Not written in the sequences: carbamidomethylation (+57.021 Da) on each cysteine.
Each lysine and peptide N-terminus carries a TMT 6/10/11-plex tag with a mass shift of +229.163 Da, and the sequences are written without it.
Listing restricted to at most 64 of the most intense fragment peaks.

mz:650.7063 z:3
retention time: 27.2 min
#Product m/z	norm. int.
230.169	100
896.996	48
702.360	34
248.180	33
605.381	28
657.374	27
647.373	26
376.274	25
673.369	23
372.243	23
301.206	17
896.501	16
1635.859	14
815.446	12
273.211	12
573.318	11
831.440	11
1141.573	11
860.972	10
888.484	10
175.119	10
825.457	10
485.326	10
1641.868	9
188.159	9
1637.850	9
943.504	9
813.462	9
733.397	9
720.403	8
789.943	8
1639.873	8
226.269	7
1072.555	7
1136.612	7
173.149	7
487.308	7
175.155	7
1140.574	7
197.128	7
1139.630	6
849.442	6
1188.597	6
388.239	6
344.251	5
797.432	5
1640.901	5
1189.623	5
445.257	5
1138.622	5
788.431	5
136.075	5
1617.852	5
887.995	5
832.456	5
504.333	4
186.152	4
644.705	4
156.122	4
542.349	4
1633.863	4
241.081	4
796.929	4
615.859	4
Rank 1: AALGDSKEDTQK, probability 99%
Formula: C75[13C]12H147N18[15N]3O28
Theoretical neutral mass: 1949.1038 Da
Mass error: -3.5 ppm
Share of listed intensity explained: 48%
Bond coverage: 10 of 11
Protein match: Eukaryotic translation initiation factor 4E transporter (EIF4ENIF1, Q9NRA8)
Position in protein: 721-732
Protein's organism: Homo sapiens
Measured neutral mass: 1949.097 Da
Order not fixed by the main ion series: S6-K7
Peak annotations: 376.274 is y1, 504.333 is y2, 605.381 is y3, 720.403 is y4, 849.442 is y5, 647.373 is y7++, 733.397 is y9++, 789.943 is y10++, 825.457 is y11++, 301.206 is b1, 372.243 is b2, 485.326 is b3, 542.349 is b4, 657.374 is b5, 615.859 is b8++, 673.369 is b9++, 487.308 is y2-NH3, 831.440 is y5-H2O, 273.211 is a1, 344.251 is a2, 644.705 is precursor-H2O+++, 230.169 is tag ion

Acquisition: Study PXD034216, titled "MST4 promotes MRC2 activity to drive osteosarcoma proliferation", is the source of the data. Sample species: Homo sapiens. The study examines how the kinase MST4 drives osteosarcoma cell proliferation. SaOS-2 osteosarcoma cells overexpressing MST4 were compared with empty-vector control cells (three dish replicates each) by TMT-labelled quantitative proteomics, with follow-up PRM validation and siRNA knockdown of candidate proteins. Sample details: strain: SaOS-2; material: osteosarcoma cells; tmt mix: MST4 overexpression and empty vector control, three replicates each. The protease here was trypsin. Spectra were recorded on Orbitrap Fusion using HCD fragmentation.